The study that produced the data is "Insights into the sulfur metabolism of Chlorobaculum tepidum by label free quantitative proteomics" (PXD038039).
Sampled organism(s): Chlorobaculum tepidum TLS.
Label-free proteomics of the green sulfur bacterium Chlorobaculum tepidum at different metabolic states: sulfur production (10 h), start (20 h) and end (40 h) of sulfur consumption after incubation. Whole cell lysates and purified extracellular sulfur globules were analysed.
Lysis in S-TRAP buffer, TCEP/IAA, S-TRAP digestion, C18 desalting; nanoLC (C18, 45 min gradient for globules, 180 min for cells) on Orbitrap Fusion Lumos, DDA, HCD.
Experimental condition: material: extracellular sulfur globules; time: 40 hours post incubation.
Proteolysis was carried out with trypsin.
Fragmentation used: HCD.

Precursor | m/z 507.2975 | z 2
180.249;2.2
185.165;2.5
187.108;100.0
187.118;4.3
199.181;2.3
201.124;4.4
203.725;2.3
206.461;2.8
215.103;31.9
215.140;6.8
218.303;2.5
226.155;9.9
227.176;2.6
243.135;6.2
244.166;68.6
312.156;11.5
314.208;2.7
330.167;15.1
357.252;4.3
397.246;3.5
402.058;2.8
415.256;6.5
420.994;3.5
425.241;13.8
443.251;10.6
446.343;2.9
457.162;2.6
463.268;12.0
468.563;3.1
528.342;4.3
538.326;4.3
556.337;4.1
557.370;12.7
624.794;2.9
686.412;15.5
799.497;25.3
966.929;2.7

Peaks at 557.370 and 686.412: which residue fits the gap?
The observed gap, 129.042, agrees with the residue mass of glutamate (E), 129.043.

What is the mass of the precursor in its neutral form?
1012.580 Da = 2 × (m/z − 1.00728).

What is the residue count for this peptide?
Length: 9 residues.

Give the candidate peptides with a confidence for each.
DVLESLIPK
How sure: 99%
Could also be: none close

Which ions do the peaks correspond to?
187.108 = a2; 244.166 = y2; 215.103 = b2; 799.497 = y7; 686.412 = y6; 330.167 = internal-LES; 557.370 = y5; 312.156 = internal-LES-H2O; 443.251 = internal-LESL; 226.155 = y2-H2O; 215.140 = internal-LE-CO; 243.135 = internal-LE; 201.124 = internal-SL; 357.252 = y3; 314.208 = internal-SLI; 227.176 = internal-LI; 199.181 = internal-LI-CO

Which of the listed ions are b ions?
b2.

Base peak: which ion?
m/z 187.108: a2, the first 2 residues (DV), charge 1+, minus CO.